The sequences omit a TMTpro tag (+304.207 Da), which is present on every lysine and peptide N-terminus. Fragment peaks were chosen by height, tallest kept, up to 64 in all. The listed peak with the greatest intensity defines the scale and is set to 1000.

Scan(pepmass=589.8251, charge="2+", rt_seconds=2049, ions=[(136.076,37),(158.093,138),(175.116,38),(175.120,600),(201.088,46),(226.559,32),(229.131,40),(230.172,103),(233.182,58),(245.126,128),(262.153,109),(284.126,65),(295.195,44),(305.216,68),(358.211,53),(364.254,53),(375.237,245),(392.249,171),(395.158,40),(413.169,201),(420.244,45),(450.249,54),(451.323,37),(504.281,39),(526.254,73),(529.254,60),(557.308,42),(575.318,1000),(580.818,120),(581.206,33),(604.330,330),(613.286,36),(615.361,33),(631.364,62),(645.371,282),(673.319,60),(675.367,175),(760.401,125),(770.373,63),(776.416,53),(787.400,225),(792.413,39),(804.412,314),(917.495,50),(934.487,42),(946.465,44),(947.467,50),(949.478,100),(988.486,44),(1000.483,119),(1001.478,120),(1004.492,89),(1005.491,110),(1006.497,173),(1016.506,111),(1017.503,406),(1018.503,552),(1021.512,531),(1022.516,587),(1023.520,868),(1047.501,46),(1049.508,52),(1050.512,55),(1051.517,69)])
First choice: SPDAELSR
Conf.: high
Modified residues: only the fixed ones
Elemental formula: C43[13C]7H84N12[15N]2O18
Monoisotopic mass: 1177.6264 Da
Precursor mass error: +7.9 ppm
Explained intensity: 46%
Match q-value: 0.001
Order not fixed by the main ion series: P2-D3
Peak labels: y1-NH3 = 158.09, y1 = 175.12, internal AE = 201.09, y2-NH3 = 245.13, y2 = 262.15, internal PDA = 284.13, whole tag = 305.22, y3-NH3 = 358.21, a1 = 364.25, y3 = 375.24, b1 = 392.25, internal PDAE = 413.17, y4 = 504.28, internal PDAEL = 526.25, y5-H2O = 557.31, y5 = 575.32, p-H2O 2+ = 580.82, b3 = 604.33, internal PDAELS = 613.29, y6-NH3 = 673.32, b4 = 675.37, y7-NH3 = 770.37, a5 = 776.42, y7 = 787.40, b5 = 804.41, b6 = 917.50

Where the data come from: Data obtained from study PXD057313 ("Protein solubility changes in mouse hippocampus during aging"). The biological source of the sample is Mus musculus. Hippocampal tissue fractions run on short gels, in-gel trypsin digestion, TMT18-plex labelling, pooled, basic pH RP fractionation, nano C18 90 min gradient LC-MS/MS on Orbitrap Exploris 480, data-dependent HCD. Experimental condition: run type: fraction series; material: hippocampus; fraction: 20. Protease for the digest: trypsin. These are HCD spectra acquired on Orbitrap Exploris 480.